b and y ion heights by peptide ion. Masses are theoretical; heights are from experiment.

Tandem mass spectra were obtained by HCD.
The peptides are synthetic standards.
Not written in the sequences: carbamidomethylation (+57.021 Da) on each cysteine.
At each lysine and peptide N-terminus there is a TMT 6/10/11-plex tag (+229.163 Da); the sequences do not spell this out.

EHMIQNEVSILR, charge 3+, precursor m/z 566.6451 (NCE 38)
175.119	150	y1
248.639	170	b2^2+
288.203	50	y2
314.160	150	b3^2+
359.213	200	b1
370.702	40	b4^2+
401.287	30	y3
434.731	80	b5^2+
488.319	250	y4
491.753	40	b6^2+
496.272	999	b2
587.388	210	y5
627.312	440	b3
716.430	100	y6
740.396	130	b4
830.473	200	y7
868.455	20	b5
958.532	130	y8
1071.616	20	y9

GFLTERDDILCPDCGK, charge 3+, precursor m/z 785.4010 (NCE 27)
287.192	50	b1
297.168	20	y3^2+
376.276	120	y1
403.207	240	y5^2+
433.297	100	y2
434.260	40	b2
467.271	40	b6^2+
483.223	190	y6^2+
524.785	330	b7^2+
547.344	40	b3
582.298	999	b8^2+
593.328	589	y3
638.840	170	b9^2+
648.392	40	b4
695.382	260	b10^2+
708.355	80	y4
775.398	739	b11^2+
777.434	100	b5
789.384	150	y11^2+
805.408	639	y5
853.906	30	y12^2+
881.438	759	b13^2+
961.453	60	b14^2+
965.438	150	y6
1078.522	60	y7
1191.606	130	y8
1306.633	40	y9
1389.758	40	b10

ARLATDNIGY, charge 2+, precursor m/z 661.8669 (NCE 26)
182.081	60	y1
239.103	120	y2
352.187	20	y3
371.742	20	b5^2+
429.256	999	b6^2+
466.230	10	y4
486.277	490	b7^2+
542.819	669	b8^2+
570.393	10	b3
571.330	649	b9^2+
641.430	20	b4
857.504	80	b6
971.547	160	b7
1084.631	80	b8
1141.653	40	b9

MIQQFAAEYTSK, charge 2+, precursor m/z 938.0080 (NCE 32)
361.211	999	b1
376.276	444	y1
463.308	444	y2
474.295	888	b2
564.355	444	y3
602.353	777	b3
727.419	666	y4
730.412	777	b4
856.461	444	y5
877.480	555	b5
927.498	555	y6
948.517	555	b6
998.536	666	y7
1019.555	333	b7
1145.604	555	y8
1148.597	444	b8
1273.663	333	y9
1311.661	222	b9
1401.721	444	y10
1412.708	111	b10
1514.805	222	y11

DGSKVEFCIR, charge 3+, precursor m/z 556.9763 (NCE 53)
175.119	999	y1
288.203	160	y2
345.197	509	b1
402.219	160	b2
423.758	609	b4^2+
448.234	80	y3
473.292	200	b5^2+
489.251	270	b3
537.813	230	b6^2+
595.302	270	y4
724.345	90	y5
823.413	90	y6

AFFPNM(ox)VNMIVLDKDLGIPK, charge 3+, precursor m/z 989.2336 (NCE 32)
301.207	182	b1
376.276	68	y1
448.276	340	b2
473.328	999	y2
586.413	45	y3
595.344	545	b3
614.905	636	y7^2+
643.434	136	y4
672.419	68	y8^2+
728.961	114	y9^2+
756.518	227	y5
778.495	91	y10^2+
806.440	45	b5
835.037	45	y11^2+
871.545	91	y6
900.557	45	y12^2+
957.579	114	y13^2+
1007.113	68	y14^2+
1048.078	23	b14^2+
1105.591	114	b15^2+
1162.133	23	b16^2+
1186.178	114	y17^2+
1190.644	45	b17^2+
1228.803	45	y7
1247.186	91	b18^2+
1343.830	23	y8
1456.914	23	y9

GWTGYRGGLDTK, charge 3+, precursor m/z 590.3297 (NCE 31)
287.192	40	b1
376.276	110	y1
473.271	40	b2
475.756	190	b6^2+
477.323	629	y2
504.267	10	b7^2+
532.777	10	b8^2+
574.319	70	b3
592.350	200	y3
598.335	100	y9^2+
631.340	130	b4
646.833	999	b10^2+
648.859	60	y10^2+
697.357	30	b11^2+
705.434	40	y4
741.899	60	y11^2+
762.456	40	y5
794.403	80	b5
819.477	190	y6

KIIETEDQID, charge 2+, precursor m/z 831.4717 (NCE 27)
134.045	10	y1
247.129	40	y2
375.187	10	y3
522.347	40	b5^2+
586.868	100	b6^2+
587.428	20	b1
644.382	669	b7^2+
700.512	20	b2
708.411	999	b8^2+
764.953	370	b9^2+
813.596	30	b3
942.639	20	b4
1172.729	20	b6
1287.756	30	b7
1415.815	10	b8

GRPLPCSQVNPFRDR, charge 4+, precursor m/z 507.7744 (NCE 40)
175.119	999	y1
222.150	150	b2^2+
223.627	20	y3^2+
270.676	30	b3^2+
287.192	50	b1
290.146	140	y2
327.218	160	b4^2+
345.688	180	y5^2+
375.745	50	b5^2+
402.709	50	y6^2+
443.293	50	b2
452.243	50	y7^2+
455.760	260	b6^2+
459.223	60	y11^3+
499.276	360	b7^2+
559.789	140	y9^2+
563.305	749	b8^2+
612.840	190	b9^2+
618.660	120	b14^3+
639.804	270	y10^2+
653.430	30	b4
669.861	240	b10^2+
688.330	629	y11^2+
690.368	110	y5
744.872	30	y12^2+
793.399	130	y13^2+
804.411	60	y6
903.480	30	y7
997.545	60	b7
1125.604	40	b8

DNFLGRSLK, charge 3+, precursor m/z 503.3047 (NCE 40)
245.184	10	y2^2+
345.197	480	b1
366.750	20	y4^2+
376.276	689	y1
395.261	70	y5^2+
451.803	60	y6^2+
459.240	999	b2
466.761	180	b6^2+
489.360	330	y2
510.277	60	b7^2+
525.337	70	y7^2+
566.819	50	b8^2+
582.359	480	y8^2+
606.308	899	b3
719.393	260	b4
776.414	160	b5
1019.547	10	b7
1132.631	20	b8

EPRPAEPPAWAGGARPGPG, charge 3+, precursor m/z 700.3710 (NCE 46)
173.092	999	y2
230.114	450	y3
306.687	200	b3^2+
327.166	689	y4
355.213	40	b4^2+
359.213	989	b1
390.732	100	b5^2+
455.253	350	b6^2+
456.266	110	b2
483.267	40	y5
503.780	430	b7^2+
552.306	240	b8^2+
554.305	50	y6
587.825	230	b9^2+
595.807	60	y13^2+
611.326	90	y7
612.367	70	b3
668.347	380	y8
680.864	80	b10^2+
716.383	30	b11^2+
739.385	500	y9
744.893	40	b12^2+
773.404	30	b13^2+
780.457	40	b5
822.424	50	y17^2+
870.950	70	y18^2+
909.499	150	b6
925.464	200	y10
996.501	130	y11
1093.554	210	y12
1174.642	100	b9
1190.607	250	y13
1487.739	60	y16

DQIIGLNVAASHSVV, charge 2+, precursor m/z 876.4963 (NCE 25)
345.197	35	b1
441.246	174	y4
528.278	139	y5
586.340	81	b3
599.315	93	y6
670.352	93	y7
699.424	105	b4
724.907	349	b12^2+
768.423	999	b13^2+
769.420	35	y8
817.957	976	b14^2+
869.529	93	b6
883.463	70	y9
983.572	46	b7
1053.569	46	y11
1082.641	105	b8
1153.678	93	b9
1224.715	221	b10
1311.747	163	b11
1407.795	35	y14